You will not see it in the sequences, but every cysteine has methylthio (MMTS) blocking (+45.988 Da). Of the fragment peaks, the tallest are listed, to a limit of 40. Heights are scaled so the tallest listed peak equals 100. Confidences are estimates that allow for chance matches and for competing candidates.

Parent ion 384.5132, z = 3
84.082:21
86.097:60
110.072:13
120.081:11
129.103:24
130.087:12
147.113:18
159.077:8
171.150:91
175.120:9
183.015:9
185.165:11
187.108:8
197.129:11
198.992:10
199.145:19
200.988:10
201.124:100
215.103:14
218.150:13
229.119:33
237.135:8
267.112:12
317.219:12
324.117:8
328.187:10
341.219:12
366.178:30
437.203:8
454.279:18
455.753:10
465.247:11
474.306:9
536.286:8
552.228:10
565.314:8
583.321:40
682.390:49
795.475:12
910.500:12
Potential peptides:
  QLDDKDICR (probable)
Mods: only the fixed ones
Calculated monoisotopic mass: 1150.5111 Da
Precursor mass error: +5.8 ppm
Intensity explained: 15%
Bonds covered: 4 of 8
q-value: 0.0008
Protein: Vacuolar transporter chaperone complex subunit 4 (VTC4, P47075)
Position in protein: 411-419
Observed mass: 1150.518 Da
Stretches of unproven order: Q1-K5
Fragment matches:
  175.120 y1+
  324.117 y2+
  437.203 y3+
  552.228 y4+
  84.082 immonium K-NH3
  86.097 immonium L/I

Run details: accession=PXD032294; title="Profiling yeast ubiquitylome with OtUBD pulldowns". Sample organism: Saccharomyces cerevisiae. Experimental condition: material: whole cell lysate, affinity pulldown eluate; medium: YPD; time: mid-exponential phase. The protein sample was treated with trypsin for digestion. Measured on Q Exactive.